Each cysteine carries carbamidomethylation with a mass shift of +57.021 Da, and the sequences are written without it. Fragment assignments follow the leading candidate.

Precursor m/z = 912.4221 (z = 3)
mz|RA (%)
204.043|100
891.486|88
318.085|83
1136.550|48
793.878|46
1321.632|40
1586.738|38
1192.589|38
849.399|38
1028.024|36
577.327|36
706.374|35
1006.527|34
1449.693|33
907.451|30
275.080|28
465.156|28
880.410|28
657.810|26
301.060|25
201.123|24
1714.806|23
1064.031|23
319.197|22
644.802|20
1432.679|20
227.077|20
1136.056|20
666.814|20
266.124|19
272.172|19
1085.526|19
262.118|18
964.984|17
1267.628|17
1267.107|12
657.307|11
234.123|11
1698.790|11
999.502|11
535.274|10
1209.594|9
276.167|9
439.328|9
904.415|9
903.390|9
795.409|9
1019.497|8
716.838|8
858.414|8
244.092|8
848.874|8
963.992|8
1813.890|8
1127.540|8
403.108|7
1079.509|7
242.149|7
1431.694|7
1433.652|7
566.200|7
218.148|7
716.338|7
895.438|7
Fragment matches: 204.04 -> b1 | 891.49 -> y8 | 318.09 -> b2 | 1136.55 -> y20^2 isotope | 793.88 -> y13^2 | 1321.63 -> y11 | 1586.74 -> y13 | 1192.59 -> y10 | 849.40 -> y14-NH3^2 | 1028.02 -> y18^2 | 577.33 -> y5 | 706.37 -> y6 | 1006.53 -> y9 | 1449.69 -> y12 | 907.45 -> y15^2 | 465.16 -> b3 | 301.06 -> b2-NH3 | 1714.81 -> y14 | 1432.68 -> y12-NH3 | 1136.06 -> y20^2 | 266.12 -> internal-QH | 1085.53 -> y19^2 | 262.12 -> internal-NF | 234.12 -> internal-NF-CO | 999.50 -> y17^2 | 1209.59 -> y21^2 | 276.17 -> y2 | 1019.50 -> y18-NH3^2 | 716.84 -> y12-NH3^2 | 244.09 -> internal-DGA | 963.99 -> y16^2 | 1813.89 -> y15 | 1127.54 -> y20-NH3^2 | 242.15 -> internal-GAL | 1431.69 -> y12-H2O | 566.20 -> b4 | 716.34 -> y12-H2O^2
Proposed sequence: (carb)-CNFTDGALVQHQEWDGKESTITR (99%)
PTMs: carbamylation on the N-terminus | Precursor error: +1.4 ppm | Matched intensity: 72% | Observed mass: 2734.244 Da

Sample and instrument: Sample species: Homo sapiens. Sample details: material: lung tissue; clinical group: lung squamous cell carcinoma tumor; method: label-free LC-MS/MS, Q Exactive, basic reversed-phase fractionation; fraction: bRPLC fraction 01. Method used for fragmentation: HCD.